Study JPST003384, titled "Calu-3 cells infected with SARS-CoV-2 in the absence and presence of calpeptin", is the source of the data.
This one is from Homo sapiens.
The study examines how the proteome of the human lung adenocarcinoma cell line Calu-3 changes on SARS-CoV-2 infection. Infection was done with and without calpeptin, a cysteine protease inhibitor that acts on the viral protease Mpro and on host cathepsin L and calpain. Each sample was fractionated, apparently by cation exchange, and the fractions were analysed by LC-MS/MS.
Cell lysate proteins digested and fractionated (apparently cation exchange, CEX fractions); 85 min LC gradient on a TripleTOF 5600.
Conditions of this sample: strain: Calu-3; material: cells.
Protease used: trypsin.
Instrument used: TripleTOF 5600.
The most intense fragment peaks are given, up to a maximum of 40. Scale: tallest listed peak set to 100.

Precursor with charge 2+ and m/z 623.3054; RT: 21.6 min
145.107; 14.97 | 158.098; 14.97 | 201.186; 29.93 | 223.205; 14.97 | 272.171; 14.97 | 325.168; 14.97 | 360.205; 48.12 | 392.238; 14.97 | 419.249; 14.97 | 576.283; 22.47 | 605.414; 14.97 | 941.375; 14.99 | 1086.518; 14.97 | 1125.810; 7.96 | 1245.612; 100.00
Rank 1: (itraq8)-SYDTDQGR
Est. probability: 90%
Other possibilities: none close
Theoretical neutral mass: 1244.5940 Da
Error: +1.8 ppm
Bonds covered: 3 of 7
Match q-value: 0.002
Protein match: Ketosamine-3-kinase (FN3KRP, Q9HA64)
Residues: 30-37
Neutral mass: 1244.596 Da
Residues the ladder does not order: Y2-D3, T4-D5, Q6-R8
Peaks accounted for: y3 (360.205), y5 (576.283), b1 (392.238)